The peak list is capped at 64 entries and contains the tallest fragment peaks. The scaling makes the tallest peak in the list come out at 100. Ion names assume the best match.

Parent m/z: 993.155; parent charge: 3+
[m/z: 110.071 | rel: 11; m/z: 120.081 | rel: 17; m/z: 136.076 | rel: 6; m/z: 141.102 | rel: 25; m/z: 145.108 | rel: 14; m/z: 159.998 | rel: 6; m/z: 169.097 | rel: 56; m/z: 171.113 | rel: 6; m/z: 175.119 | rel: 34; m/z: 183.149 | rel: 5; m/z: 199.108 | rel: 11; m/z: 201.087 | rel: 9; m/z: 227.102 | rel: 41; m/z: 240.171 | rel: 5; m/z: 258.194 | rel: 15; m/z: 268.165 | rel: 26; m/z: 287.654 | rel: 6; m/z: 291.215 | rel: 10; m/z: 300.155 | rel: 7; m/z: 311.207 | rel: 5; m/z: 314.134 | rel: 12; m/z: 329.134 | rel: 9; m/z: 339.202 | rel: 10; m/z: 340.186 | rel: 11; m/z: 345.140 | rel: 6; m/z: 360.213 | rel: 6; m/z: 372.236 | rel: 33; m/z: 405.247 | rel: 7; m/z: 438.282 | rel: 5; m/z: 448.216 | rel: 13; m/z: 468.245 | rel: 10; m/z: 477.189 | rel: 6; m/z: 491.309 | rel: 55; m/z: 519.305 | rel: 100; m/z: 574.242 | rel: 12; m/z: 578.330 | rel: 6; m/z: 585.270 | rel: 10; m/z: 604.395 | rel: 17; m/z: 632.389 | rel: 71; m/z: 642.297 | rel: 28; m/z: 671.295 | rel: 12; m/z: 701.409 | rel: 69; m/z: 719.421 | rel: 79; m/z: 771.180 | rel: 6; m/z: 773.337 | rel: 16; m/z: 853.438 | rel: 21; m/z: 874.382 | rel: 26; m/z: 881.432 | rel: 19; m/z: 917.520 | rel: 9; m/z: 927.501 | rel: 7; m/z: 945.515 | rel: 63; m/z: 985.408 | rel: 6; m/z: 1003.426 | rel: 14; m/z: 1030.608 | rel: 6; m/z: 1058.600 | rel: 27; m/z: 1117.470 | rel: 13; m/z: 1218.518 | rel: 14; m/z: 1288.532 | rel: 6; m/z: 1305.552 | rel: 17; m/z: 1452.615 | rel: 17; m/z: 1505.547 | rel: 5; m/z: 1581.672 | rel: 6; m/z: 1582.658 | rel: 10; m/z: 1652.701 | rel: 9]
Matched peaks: immonium H 110.071, immonium F 120.081, PA-CO internal 141.102, intact tag 145.108, PA internal 169.097, AV internal 171.113, y1 175.119, PE-CO internal 199.108, AE internal 201.087, PE internal 227.102, b1 258.194, PAV internal 268.165, VAE internal 300.155, SPE internal 314.134, PAVA internal 339.202, PEL internal 340.186, TNE internal 345.140, b2 372.236, y4 448.216, PAVAE internal 468.245, a3 491.309, b3 519.305, y5 585.270, a4 604.395, b4 632.389, y6 642.297, b5-H2O 701.409, b5 719.421, y7 773.337, y8 874.382, a7 917.520, b7-H2O 927.501, b7 945.515, y9-H2O 985.408, y9 1003.426, a8 1030.608, b8 1058.600, y10 1117.470, y11 1218.518, y12-NH3 1288.532, y12 1305.552, y13 1452.615, y14 1581.672, y15 1652.701
Interpretation: (+144.10)-LNFLSPELPAVAEFSTNETMGHSADR (confident, 99%)
Calculated monoisotopic mass: 2976.4409 Da
Intensity explained: 86%
Source protein: Trifunctional enzyme subunit beta, mitochondrial (Hadhb, Q99JY0)
Observed mass: 2976.443 Da

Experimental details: Source species: Mus musculus. Protease for the digest: trypsin. MS instrument: Q Exactive.